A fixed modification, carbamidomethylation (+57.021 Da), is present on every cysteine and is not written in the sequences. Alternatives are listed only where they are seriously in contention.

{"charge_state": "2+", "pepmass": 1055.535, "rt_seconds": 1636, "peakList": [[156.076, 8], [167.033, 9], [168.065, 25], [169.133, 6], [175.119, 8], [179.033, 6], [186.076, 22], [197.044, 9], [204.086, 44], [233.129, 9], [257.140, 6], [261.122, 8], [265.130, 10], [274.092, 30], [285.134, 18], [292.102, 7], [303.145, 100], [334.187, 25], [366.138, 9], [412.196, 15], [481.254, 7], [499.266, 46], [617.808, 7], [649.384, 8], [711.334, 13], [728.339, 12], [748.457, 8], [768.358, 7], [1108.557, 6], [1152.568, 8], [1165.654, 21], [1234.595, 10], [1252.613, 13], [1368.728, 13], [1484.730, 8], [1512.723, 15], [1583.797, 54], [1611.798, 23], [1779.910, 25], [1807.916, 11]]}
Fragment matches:
303.145: y2+
1583.797: a14+
499.266: y4+
334.187: internal PVH
1611.798: b14+
285.134: y2-H2O+
1512.723: b13+
1252.613: b11+
1807.916: b16+
1234.595: b11-H2O+
1484.730: a13+
748.457: b6+
649.384: b5+
617.808: b11-H2O++
481.254: y4-H2O+
1108.557: b9+
Interpretation: ERHIIVACEGSPYVPVHF [fairly confident]
Modifications: only the fixed ones; Calculated monoisotopic mass: 2109.0466 Da; Share of listed intensity explained: 52%; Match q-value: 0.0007; Protein: Ribonuclease pancreatic (RNASE1, P07998); Species: Homo sapiens; Precursor neutral mass: 2109.055 Da; Specificity: one end was not made by the enzyme; Order not fixed by the main ion series: E1-I5, A7-E9, G10-S11, P12-Y13, P15-V16, H17-F18

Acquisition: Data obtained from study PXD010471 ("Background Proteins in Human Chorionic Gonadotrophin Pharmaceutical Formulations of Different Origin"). Material from Homo sapiens was analysed. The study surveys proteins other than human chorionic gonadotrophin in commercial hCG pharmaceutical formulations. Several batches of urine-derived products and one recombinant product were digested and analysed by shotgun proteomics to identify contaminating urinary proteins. enzyme=trypsin. Mass spectrometer: Q Exactive. Fragmentation method: HCD.